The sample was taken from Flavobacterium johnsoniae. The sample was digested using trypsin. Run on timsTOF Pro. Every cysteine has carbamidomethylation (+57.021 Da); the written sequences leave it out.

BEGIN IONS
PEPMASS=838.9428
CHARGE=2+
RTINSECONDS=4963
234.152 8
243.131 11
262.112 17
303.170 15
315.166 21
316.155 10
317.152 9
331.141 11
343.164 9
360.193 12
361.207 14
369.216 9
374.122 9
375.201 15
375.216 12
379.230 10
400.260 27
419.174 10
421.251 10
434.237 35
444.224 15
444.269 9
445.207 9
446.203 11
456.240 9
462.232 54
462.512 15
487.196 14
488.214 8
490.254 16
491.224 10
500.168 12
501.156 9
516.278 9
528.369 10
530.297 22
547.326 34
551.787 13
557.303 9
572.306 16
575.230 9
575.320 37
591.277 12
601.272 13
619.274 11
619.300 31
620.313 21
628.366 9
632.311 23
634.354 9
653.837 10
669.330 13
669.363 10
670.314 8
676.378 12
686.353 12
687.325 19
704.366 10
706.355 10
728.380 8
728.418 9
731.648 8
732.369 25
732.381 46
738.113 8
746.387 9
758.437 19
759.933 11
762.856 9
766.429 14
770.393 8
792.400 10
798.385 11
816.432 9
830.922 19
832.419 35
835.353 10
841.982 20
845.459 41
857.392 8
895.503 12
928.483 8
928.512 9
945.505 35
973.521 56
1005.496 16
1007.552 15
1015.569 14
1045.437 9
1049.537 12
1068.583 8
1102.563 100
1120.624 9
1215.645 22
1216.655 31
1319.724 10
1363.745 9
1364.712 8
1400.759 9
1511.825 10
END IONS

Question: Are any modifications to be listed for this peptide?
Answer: No modification to report.

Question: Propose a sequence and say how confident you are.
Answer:
1. SLNFIEQIIEEDVK (prob. 99%)

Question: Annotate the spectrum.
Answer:
b3: 315.166
y3: 361.207
int EED: 374.122
int LNF: 375.201
a4: 434.237
b4-H2O: 444.224
b4-NH3: 445.207
b4: 462.232
y4: 490.254
a5: 547.326
y9 2+: 551.787
b5-H2O: 557.303
b5: 575.320
y5-H2O: 601.272
y5: 619.300
b6-H2O: 686.353
b6-NH3: 687.325
b6: 704.366
y6: 732.381
b7: 832.419
y7: 845.459
b8-NH3: 928.483
b8: 945.505
y8: 973.521
y9: 1102.563
y10: 1215.645
y10 iso1: 1216.655

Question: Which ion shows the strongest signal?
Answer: The annotation at m/z 1102.563 is y9, which stands for the last 9 residues (EQIIEEDVK), charge 1+.

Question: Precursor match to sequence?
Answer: Calculated m/z: 838.9407; error: +2.5 ppm.

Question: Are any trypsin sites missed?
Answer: No, none.